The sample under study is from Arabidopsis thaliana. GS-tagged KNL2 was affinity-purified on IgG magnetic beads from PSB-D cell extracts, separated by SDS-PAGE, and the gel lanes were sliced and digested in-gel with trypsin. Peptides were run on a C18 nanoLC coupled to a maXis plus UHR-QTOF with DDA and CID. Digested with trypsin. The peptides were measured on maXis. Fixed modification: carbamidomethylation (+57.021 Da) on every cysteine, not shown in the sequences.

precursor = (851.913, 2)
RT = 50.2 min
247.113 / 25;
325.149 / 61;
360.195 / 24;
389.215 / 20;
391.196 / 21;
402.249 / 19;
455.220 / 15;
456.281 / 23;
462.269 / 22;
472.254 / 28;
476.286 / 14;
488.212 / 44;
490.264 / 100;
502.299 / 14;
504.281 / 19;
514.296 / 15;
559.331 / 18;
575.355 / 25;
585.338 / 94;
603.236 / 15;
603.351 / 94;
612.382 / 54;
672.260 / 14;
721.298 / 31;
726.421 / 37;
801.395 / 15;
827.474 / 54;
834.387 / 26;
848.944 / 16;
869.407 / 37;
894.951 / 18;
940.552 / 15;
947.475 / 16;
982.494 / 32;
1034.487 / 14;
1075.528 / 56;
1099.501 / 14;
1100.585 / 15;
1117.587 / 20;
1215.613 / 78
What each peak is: y4 at 402.249, y6 +PL at 612.382, y7 +N at 726.421, y8 +T at 827.474, y9 +L at 940.552, y10 +C at 1100.585, y11 +D at 1215.613, b4 at 325.149, b5 +Y at 488.212, b6 +D at 603.236, y9-NH3²⁺ at 462.269
Assignment: (ac)-GGPAYDCLTNPLGAVR (99%)
Formula: C73H115N21O24S | Calculated mass: 1701.8145 Da | Matched intensity: 32% | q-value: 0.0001 | Measured neutral mass: 1701.811 Da